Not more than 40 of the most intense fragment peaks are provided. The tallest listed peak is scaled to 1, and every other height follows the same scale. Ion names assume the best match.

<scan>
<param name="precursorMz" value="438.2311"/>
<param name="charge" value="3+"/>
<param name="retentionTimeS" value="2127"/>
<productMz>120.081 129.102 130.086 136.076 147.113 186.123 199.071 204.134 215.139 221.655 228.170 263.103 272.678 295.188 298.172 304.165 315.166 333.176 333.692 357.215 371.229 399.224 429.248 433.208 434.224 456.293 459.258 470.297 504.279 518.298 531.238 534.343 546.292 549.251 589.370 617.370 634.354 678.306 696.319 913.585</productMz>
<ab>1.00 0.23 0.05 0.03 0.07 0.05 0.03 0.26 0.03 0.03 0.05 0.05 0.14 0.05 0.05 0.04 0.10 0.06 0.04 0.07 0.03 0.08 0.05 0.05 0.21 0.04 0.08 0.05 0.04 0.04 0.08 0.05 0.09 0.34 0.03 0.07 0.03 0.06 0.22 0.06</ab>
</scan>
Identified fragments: {"y1 +K": 147.11, "y2 +G": 204.13, "y3 +E": 333.18, "y4 +T": 434.22, "y5 +D": 549.25, "y6 +F": 696.32, "b2 +VK": 228.17, "b3 +E": 357.22, "b4 +I": 470.30, "b5 +F": 617.37, "y1-H2O": 129.10, "y1-NH3": 130.09, "y2-H2O": 186.12, "y3-H2O": 315.17, "y5-H2O": 531.24, "y6-H2O": 678.31, "a5": 589.37, "FD internal": 263.10, "KEI internal": 371.23, "KEIF internal": 518.30, "immonium F": 120.08}
Possible peptides:
1) VKEIFFDTEGK: near certain, 99%
Error: +0.3 ppm
Explained intensity: 75%
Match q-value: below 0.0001
Measured neutral mass: 1311.671 Da

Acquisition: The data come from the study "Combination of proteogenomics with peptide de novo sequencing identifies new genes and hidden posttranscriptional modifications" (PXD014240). The biological material was derived from Sordaria macrospora. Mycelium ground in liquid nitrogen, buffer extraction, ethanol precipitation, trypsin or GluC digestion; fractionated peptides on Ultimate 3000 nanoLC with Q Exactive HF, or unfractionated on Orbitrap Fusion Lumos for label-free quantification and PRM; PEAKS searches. Cleavage enzyme: trypsin.